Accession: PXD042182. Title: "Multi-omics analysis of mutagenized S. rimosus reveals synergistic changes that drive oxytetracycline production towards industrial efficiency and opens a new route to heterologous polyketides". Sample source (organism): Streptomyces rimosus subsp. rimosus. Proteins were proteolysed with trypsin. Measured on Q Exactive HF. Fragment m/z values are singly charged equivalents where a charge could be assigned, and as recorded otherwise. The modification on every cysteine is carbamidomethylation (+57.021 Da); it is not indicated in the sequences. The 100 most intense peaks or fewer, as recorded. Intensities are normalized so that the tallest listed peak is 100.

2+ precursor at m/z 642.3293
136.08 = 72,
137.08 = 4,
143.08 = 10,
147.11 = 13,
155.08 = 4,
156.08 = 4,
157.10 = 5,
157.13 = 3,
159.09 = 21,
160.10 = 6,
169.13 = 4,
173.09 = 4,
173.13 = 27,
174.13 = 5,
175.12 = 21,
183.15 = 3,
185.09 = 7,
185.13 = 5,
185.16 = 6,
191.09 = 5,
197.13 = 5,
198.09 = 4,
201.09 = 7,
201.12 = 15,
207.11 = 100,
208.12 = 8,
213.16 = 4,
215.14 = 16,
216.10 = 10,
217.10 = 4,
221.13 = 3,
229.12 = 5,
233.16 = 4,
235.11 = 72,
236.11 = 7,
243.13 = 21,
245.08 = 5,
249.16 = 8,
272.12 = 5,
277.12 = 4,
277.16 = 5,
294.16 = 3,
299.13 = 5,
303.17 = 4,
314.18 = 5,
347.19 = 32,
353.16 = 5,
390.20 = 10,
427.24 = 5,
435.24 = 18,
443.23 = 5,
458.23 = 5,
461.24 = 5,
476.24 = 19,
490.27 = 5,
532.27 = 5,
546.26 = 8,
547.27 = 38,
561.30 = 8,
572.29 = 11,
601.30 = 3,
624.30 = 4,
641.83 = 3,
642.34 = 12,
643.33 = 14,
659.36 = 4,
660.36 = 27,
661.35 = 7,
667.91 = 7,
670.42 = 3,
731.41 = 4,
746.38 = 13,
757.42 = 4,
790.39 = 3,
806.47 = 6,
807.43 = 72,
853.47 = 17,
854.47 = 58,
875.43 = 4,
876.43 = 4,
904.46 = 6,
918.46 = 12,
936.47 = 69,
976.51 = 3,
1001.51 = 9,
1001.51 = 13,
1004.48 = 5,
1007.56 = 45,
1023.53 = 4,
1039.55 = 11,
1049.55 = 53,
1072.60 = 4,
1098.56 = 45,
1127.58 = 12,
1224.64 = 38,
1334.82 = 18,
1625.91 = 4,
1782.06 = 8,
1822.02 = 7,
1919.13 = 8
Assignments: 147.11 y1 | 347.19 y3 | 476.24 y4 | 547.27 y5 | 660.36 y6 | 807.43 y7 | 936.47 y8 | 1049.55 y9 | 235.11 b2 | 624.30 b5 | 458.23 y4-H2O | 918.46 y8-H2O | 217.10 b2-H2O | 207.11 a2 | 157.13 internal LA-CO | 173.09 internal AE-CO | 185.13 internal LA | 201.09 internal AE | 215.14 internal LE-CO | 243.13 internal LE | 249.16 internal YL-CO | 272.12 internal AEA | 277.12 internal EF | 277.16 internal YL | 390.20 internal LEF | 461.24 internal EFLA | 136.08 Y immonium | 137.08 Y immonium isotope | 208.12 a2 isotope | 236.11 b2 isotope
First choice: AYLEFLAEAEK
Confidence in the match: 0.99
Alternatives: -
Theoretical neutral mass: 1282.6445 Da
Explained intensity: 51%
Cleavages seen: 8 of 10
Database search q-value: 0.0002
Source protein: Threonine--tRNA ligase (thrS1, A0ABY3ZA50)
Location: 248-258
Observed mass: 1282.644 Da
Order not fixed by the main ion series: A1-Y2, A9-E10